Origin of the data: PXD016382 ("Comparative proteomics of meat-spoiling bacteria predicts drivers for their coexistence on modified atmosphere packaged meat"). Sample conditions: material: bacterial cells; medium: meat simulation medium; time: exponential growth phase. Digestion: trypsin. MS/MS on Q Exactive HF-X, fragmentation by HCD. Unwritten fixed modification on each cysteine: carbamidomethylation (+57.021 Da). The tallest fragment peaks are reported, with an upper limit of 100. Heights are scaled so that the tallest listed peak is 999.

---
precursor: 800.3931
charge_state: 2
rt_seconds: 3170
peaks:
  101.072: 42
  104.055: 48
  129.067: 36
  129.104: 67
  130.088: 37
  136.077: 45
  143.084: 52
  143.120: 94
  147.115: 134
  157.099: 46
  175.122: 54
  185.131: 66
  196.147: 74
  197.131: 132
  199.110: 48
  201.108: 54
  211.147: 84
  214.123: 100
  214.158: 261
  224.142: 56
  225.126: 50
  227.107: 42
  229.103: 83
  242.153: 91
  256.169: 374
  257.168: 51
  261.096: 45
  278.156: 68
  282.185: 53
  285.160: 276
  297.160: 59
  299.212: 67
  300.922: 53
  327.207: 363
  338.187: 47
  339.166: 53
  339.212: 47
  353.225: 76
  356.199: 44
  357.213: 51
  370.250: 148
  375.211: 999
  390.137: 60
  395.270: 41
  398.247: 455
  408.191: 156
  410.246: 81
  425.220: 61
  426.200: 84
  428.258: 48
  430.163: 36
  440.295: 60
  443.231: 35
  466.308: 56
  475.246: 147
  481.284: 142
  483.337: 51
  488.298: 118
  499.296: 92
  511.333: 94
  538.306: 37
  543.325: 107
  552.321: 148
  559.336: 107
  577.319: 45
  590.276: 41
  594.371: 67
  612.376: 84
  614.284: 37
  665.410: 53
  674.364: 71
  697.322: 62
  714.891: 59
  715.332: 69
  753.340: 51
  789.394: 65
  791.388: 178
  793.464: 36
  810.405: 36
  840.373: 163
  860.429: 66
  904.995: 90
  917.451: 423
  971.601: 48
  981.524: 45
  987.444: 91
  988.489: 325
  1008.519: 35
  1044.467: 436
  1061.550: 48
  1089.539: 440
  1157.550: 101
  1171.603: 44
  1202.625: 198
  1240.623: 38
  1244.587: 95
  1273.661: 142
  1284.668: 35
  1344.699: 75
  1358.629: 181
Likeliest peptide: QINSLGFSYDWNR
Confidence: very strong
Precursor mass error: +14.9 ppm
Share of listed intensity explained: 23%
Cleavages seen: 10 of 12
Order taken from the database: Q1-I2, W11-N12
Peak assignments:
- y1, 175.122
- y3, 475.246
- y4, 590.276
- y5, 753.340
- y6, 840.373
- y7, 987.444
- y8, 1044.467
- y9, 1157.550
- y10, 1244.587
- y11, 1358.629
- b2, 242.153
- b3, 356.199
- b4, 443.231
- y10-NH3^2, 614.284
- b2-H2O, 224.142
- b2-NH3, 225.126
- b3-H2O, 338.187
- b4-H2O, 425.220
- b4-NH3, 426.200
- b5-H2O, 538.306
- a1, 101.072
- a2, 214.158
- prec-H2O^2, 791.388
- internal INSL, 428.258
- immonium Y, 136.077